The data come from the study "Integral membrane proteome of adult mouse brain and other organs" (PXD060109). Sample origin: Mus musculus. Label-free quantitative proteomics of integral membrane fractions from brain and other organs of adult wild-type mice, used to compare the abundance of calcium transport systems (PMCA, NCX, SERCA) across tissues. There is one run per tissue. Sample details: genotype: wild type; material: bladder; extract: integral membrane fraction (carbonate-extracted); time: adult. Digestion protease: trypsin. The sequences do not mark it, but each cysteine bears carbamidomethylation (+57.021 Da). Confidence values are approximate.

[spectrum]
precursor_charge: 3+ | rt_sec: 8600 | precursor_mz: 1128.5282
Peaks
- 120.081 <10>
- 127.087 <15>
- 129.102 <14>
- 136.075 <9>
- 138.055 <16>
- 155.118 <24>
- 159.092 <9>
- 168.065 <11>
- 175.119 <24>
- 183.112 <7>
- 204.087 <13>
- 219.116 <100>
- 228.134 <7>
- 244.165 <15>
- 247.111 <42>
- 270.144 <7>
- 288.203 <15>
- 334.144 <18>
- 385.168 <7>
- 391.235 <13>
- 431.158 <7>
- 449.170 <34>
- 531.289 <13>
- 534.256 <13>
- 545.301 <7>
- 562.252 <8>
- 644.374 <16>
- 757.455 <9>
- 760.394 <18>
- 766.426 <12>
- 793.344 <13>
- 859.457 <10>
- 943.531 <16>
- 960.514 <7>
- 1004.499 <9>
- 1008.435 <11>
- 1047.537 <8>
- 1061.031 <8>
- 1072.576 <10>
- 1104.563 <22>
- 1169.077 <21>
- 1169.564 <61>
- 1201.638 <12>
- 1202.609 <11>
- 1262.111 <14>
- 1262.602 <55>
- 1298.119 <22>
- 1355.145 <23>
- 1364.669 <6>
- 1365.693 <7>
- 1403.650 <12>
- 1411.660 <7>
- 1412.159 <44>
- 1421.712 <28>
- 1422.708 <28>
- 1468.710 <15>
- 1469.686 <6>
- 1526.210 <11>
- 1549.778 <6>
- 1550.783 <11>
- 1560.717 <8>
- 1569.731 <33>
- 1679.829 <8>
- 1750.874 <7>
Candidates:
1) M(+15.99)VSDINNAWGCLEQAEKGYEEWLLNEIR (confident)
Modifications: oxidation on M1; Chemical formula: C147H223N39O49S2; Bond coverage: 17 of 27; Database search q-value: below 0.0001; Source protein: Alpha-actinin-1 (Actn1, Q7TPR4); Residues: 360-387; Species: Mus musculus; Precursor neutral mass: 3382.563 Da; Order taken from the database: M1-V2, N6-A8, G10-E16, N25-E26
Annotation: 175.119 is y1+, 288.203 is y2+, 531.289 is y4+, 644.374 is y5+, 757.455 is y6+, 943.531 is y7+, 1072.576 is y8+, 1201.638 is y9+, 1364.669 is y10+, 1421.712 is y11+, 1549.778 is y12+, 1169.077 is y19++, 1262.111 is y20++, 1411.660 is y23++, 247.111 is b2+, 334.144 is b3+, 449.170 is b4+, 562.252 is b5+, 1560.717 is y26-NH3++, 183.112 is b2-CH4SO+, 270.144 is b3-CH4SO+, 385.168 is b4-CH4SO+, 431.158 is b4-H2O+, 219.116 is a2+, 534.256 is a5+, 136.075 is imm Y, 159.092 is imm W, 1422.708 is y11+ 13C, 1550.783 is y12+ 13C
Likely also present: DSGRDYVSQFESSSLGQQLNLNLLENWDTLGSTVSQLQER/4 at m/z 1129.30, with 545.301 is y4+, 760.394 is y6+, 793.344 is b7+, 859.457 is y7+, 960.514 is y8+, 1008.435 is b9+, 1047.537 is y9+, 1104.563 is y10+